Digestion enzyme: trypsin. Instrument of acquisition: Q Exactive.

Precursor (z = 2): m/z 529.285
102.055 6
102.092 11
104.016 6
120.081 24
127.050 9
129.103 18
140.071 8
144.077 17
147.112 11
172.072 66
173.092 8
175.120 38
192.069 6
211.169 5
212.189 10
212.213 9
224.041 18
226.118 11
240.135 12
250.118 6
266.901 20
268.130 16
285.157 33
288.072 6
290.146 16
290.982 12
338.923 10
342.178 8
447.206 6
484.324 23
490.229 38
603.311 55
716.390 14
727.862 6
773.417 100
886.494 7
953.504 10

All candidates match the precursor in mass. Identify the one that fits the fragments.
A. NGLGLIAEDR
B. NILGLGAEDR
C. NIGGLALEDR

The answer is A.

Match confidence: 99%
What each peak is: 175.120 -> y1; 290.146 -> y2; 490.229 -> y4; 603.311 -> y5; 716.390 -> y6; 773.417 -> y7; 886.494 -> y8; 172.072 -> b2; 285.157 -> b3; 342.178 -> b4; 268.130 -> b3-NH3; 144.077 -> a2; 102.055 -> immonium E